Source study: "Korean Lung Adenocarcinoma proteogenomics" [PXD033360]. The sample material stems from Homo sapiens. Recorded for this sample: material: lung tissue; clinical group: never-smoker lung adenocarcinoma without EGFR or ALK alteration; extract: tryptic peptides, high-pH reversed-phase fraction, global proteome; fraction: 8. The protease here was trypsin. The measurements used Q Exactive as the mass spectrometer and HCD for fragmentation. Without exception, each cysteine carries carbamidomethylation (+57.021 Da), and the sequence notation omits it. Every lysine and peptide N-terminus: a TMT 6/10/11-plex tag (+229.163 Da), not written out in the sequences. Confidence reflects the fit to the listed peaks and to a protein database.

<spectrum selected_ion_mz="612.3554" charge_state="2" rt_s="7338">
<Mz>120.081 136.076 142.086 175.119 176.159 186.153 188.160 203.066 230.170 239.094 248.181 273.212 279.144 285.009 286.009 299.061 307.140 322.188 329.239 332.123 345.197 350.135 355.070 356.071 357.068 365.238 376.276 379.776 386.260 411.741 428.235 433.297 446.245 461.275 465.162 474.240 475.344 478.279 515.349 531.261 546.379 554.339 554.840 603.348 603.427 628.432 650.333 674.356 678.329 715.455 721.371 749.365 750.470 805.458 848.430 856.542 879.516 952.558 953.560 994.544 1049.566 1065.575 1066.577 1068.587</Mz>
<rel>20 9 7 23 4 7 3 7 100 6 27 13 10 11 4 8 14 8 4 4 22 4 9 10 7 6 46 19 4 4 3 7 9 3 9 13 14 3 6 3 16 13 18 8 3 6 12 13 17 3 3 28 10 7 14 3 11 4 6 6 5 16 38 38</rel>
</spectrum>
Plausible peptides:
1) DEGFAVK: firm
PTMs: only the fixed ones
Molecular formula: C50[13C]8H92N10[15N]2O16
Monoisotopic mass: 1222.6963 Da
Share of listed intensity explained: 44%
Backbone bonds with an ion: 6 of 6
Measured neutral mass: 1222.696 Da
Stretches of unproven order: none
Identified fragments: 376.276 y1; 475.344 y2; 546.379 y3; 750.470 y5; 879.516 y6; 345.197 b1; 474.240 b2; 531.261 b3; 678.329 b4; 749.365 b5; 848.430 b6; 446.245 a2; 650.333 a4; 721.371 a5; 603.348 prec-H2O 2+; 120.081 immonium F; 230.170 cleaved tag